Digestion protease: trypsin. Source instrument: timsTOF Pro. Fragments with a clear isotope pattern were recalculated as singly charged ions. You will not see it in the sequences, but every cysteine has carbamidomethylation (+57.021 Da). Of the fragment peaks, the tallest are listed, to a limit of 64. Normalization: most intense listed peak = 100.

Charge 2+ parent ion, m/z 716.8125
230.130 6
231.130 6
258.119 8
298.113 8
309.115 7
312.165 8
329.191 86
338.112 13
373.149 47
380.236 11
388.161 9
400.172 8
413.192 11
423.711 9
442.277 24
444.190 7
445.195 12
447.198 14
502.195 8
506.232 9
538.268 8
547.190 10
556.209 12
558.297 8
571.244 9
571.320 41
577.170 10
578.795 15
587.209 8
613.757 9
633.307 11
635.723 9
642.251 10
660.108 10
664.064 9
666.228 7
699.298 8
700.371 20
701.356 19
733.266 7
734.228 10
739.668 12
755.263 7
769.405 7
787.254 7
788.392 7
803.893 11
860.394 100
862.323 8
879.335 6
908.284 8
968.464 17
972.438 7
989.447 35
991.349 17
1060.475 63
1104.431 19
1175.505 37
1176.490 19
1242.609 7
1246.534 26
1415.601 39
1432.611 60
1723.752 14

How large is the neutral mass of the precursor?
By the relation M = (m/z − 1.00728) × 2, M is 1431.610 Da.

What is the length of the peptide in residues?
Peptide length = 12 residues.

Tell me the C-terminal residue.
Arginine, written R.

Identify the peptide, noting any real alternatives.
1) WADAECEEIPGR (prob. 99%)

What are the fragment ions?
329.19 -> y3; 442.28 -> y4; 571.32 -> y5; 700.37 -> y6; 860.39 -> y7; 989.45 -> y8; 1060.48 -> y9; 1175.51 -> y10; 1246.53 -> y11; 258.12 -> b2; 373.15 -> b3; 444.19 -> b4; 733.27 -> b6; 991.35 -> b8; 1104.43 -> b9; 312.17 -> y3-17; 230.13 -> a2; 1432.61 -> precursor